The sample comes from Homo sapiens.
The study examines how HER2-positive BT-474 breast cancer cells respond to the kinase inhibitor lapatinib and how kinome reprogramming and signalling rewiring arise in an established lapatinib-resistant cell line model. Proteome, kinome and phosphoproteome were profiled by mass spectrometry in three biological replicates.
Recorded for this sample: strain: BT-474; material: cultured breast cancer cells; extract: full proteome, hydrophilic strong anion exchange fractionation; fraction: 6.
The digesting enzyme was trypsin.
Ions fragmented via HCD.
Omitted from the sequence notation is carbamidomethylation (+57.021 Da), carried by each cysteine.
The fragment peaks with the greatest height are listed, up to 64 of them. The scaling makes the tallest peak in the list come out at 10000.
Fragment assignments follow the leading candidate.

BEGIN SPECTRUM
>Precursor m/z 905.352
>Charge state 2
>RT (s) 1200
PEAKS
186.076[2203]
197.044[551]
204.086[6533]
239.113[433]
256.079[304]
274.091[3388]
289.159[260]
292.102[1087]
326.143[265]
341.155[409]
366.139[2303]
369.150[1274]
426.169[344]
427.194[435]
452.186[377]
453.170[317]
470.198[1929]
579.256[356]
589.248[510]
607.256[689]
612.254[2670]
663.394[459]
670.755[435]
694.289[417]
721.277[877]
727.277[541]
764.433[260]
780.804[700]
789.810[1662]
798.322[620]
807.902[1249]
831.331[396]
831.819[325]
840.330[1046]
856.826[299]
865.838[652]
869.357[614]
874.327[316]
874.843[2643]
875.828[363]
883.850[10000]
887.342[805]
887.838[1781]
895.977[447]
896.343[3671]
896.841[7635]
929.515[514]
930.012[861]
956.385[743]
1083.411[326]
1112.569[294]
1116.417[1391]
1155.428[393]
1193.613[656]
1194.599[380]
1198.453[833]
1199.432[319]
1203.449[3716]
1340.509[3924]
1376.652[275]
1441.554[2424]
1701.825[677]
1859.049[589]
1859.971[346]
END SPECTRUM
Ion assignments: 896.841 [precursor-NH3^2]; 1340.509 [y11]; 1203.449 [y10]; 896.343 [precursor-H2O^2]; 612.254 [y4]; 1441.554 [y12]; 470.198 [b4]; 789.810 [y13^2]; 1116.417 [y9]; 369.150 [b3]; 840.330 [y14^2]; 721.277 [y12^2]; 1198.453 [b11]; 956.385 [y8]; 780.804 [y13-H2O^2]; 607.256 [b5]; 798.322 [y6]; 869.357 [y7]; 727.277 [y5]; 589.248 [b5-H2O]; 670.755 [y11^2]; 239.113 [TH internal]; 694.289 [b6]; 341.155 [a3]; 831.331 [y14-H2O^2]; 452.186 [b4-H2O]; 1083.411 [b10]; 831.819 [y14-NH3^2]; 326.143 [THS internal]; 289.159 [y2]
Interpretation: [Carbamyl]-STHTHSCSAADCYNR 99%
Modifications: carbamylation on the N-terminus; Theoretical neutral mass: 1808.6955 Da; Explained intensity: 49%; Source protein: Shiftless antiviral inhibitor of ribosomal frameshifting protein (SHFL, Q9NUL5); Organism: Homo sapiens; Measured neutral mass: 1808.689 Da; Order not shown by the fragments: C12-Y13, N14-R15